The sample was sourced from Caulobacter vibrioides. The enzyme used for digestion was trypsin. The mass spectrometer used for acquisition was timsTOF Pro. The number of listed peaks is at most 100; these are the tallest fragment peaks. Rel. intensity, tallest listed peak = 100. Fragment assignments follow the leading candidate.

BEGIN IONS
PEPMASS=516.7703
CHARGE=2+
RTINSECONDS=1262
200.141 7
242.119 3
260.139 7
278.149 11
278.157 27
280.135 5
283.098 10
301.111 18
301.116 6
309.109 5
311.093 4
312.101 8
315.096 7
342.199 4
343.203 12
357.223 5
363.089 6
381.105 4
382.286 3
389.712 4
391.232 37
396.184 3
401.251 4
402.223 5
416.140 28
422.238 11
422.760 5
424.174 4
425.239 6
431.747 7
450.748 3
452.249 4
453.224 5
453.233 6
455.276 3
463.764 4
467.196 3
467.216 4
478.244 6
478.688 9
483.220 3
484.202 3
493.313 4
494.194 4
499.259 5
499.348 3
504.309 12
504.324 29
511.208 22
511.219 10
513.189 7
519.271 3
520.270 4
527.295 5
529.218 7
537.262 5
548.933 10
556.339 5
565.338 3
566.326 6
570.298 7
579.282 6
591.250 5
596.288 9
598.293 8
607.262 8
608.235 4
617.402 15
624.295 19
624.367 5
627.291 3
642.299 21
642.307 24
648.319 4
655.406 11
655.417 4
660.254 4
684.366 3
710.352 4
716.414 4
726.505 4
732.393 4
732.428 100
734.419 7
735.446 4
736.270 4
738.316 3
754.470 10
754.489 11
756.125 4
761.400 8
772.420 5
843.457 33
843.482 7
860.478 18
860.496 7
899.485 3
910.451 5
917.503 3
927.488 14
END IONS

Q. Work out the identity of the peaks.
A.
- 260.14: y2-H2O
- 278.16: y2
- 283.10: b3-H2O
- 301.11: internal-GQD
- 301.12: b3
- 342.20: internal-DLL
- 391.23: y3
- 416.14: b4
- 422.24: y7-NH3++
- 450.75: y8-NH3++
- 504.32: y4
- 511.22: b5-H2O
- 529.22: b5
- 617.40: y5
- 624.30: b6-H2O
- 642.31: b6
- 732.43: y6
- 843.46: y7-NH3
- 860.50: y7
- 899.49: y8-H2O
- 917.50: y8

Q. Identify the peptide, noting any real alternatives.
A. DGQDLLIMK, probability 0.99

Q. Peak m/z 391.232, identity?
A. Peak m/z 391.232 -> y3: the last 3 residues (IMK), charge 1+.